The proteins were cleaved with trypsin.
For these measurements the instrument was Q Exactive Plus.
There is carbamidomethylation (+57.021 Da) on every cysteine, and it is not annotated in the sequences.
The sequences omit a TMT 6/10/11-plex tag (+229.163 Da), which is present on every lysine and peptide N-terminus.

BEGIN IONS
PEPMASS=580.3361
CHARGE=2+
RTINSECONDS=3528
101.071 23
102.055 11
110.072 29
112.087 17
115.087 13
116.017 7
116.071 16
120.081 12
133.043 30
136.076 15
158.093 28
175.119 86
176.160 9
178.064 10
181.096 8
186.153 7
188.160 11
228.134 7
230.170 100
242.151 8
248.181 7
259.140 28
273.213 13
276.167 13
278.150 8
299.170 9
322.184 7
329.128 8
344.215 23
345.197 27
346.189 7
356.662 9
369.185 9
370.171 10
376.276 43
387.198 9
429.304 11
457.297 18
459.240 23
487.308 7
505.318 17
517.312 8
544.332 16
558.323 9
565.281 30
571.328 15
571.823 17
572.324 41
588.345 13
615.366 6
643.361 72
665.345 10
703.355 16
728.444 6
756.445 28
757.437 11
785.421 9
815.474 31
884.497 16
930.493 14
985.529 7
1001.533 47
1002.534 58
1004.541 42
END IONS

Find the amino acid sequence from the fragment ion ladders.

Precursor m/z = 580.3361, charge = 2+, neutral mass = 1158.658 Da.

The y ladder begins at 19.018 (water plus a proton) and is read from the C-terminus:
y1 175.119: +156.101 = R
y2 276.167: +101.048 = T
y4 517.312: +241.145 = tentatively L/I + Q, order unknown
y5 588.345: +71.033 = A
y7 815.474: +227.129 = tentatively A + R, or L/I + N, or Q + V, order unknown
From the last y ion to the whole peptide (MH+): 344.19 = D with the terminal +229.16

b ions in order from the N-terminus, measured from a proton (1.007):
b1 345.197: +344.190 = D with the terminal +229.16
b2 459.240: +114.043 = N
b3 572.324: +113.084 = L/I
b4 643.361: +71.037 = A
b5 756.445: +113.084 = L/I
b6 884.497: +128.052 = Q
What is left from the last b ion to MH+ less water: 257.16 = tentatively R + T, order unknown

Result: DNLAIQTR, 1158.656 Da (calculated). The masses do not tell L from I, so that choice is not read from the ladders.

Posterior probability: 99%
Interpreted peaks:
175.119,y1 +R
276.167,y2 +T
517.312,y4 +IQ
588.345,y5 +A
815.474,y7 +NL
345.197,b1 +D
459.240,b2 +N
572.324,b3 +L
643.361,b4 +A
756.445,b5 +I
884.497,b6 +Q
158.093,y1-NH3
259.140,y2-NH3
387.198,y3-NH3
544.332,a3
615.366,a4
571.328,p-H2O(2+)
571.823,p-NH3(2+)
299.170,int. NLA
101.071,immonium Q
112.087,immonium R-NH3
230.170,cleaved tag